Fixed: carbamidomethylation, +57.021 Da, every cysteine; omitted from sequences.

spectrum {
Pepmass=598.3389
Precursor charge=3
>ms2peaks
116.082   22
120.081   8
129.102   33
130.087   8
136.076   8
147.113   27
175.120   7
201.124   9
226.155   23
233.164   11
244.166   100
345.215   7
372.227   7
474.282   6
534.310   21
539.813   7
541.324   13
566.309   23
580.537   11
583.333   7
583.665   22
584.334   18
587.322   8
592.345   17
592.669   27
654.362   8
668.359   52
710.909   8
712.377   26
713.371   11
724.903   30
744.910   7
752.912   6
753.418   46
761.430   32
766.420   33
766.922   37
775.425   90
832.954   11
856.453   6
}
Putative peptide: RQQVAEPLRQEITPK, probability 0.99
Elemental formula: C77H133N25O24; Monoisotopic mass: 1791.9955 Da; Precursor error: -0.4 ppm; Bond coverage: 7 of 14; Precursor neutral mass: 1791.995 Da
Peak assignments: 129.102 y(1)-H2O, 130.087 y(1)-NH3, 147.113 y(1), 226.155 y(2)-H2O, 244.166 y(2), 345.215 y(3), 539.813 b(9) 2+, 541.324 y(9) 2+, 566.309 b(5)-NH3, 583.333 b(5), 592.669 precursor-NH3 3+, 668.359 b(11) 2+, 712.377 b(6), 724.903 b(12) 2+, 766.420 b(13)-H2O 2+, 766.922 b(13)-NH3 2+, 775.425 b(13) 2+

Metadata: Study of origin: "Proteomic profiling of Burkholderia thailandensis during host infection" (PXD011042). The study's record names Homo sapiens and Burkholderia thailandensis. The sample: extract: total lysate (input); fraction: gel band 9. Digest: trypsin. Acquisition instrument: Q Exactive.